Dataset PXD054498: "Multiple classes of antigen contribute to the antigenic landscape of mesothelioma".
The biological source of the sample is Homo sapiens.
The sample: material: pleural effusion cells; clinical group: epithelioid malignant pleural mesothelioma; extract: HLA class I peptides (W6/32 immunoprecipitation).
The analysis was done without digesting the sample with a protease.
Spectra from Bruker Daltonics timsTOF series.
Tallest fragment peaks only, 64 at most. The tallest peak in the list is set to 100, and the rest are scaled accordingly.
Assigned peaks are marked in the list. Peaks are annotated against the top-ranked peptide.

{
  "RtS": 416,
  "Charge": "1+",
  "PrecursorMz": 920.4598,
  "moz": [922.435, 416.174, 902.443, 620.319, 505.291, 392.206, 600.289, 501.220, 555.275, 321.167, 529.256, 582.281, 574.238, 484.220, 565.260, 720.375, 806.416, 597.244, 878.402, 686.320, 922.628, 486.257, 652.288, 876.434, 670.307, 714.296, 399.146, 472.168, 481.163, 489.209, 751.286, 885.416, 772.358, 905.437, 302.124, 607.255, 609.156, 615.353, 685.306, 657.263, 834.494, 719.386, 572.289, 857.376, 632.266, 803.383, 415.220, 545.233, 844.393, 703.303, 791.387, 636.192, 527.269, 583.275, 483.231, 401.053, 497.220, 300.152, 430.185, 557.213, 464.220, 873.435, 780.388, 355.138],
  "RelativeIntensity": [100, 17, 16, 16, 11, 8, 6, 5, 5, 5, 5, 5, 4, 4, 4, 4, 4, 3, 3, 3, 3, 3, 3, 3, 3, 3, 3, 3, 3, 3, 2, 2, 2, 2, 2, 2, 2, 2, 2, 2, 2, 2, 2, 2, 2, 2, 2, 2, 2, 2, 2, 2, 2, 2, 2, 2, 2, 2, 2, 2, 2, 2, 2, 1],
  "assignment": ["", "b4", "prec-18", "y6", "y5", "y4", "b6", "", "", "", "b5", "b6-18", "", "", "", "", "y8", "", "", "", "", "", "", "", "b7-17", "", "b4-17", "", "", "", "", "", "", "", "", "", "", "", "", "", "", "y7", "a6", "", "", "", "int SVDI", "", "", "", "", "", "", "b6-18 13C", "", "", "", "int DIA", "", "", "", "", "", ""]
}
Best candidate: NSVDIASSK
Estimated probability: 99%
Modified residues: none; Precursor mass error: -9.3 ppm; Cleavages seen: 6 of 8; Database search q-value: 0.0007; From protein: Selenocysteine insertion sequence-binding protein 2-like (SECISBP2L, Q93073); Protein's organism: Homo sapiens; Observed mass: 919.453 Da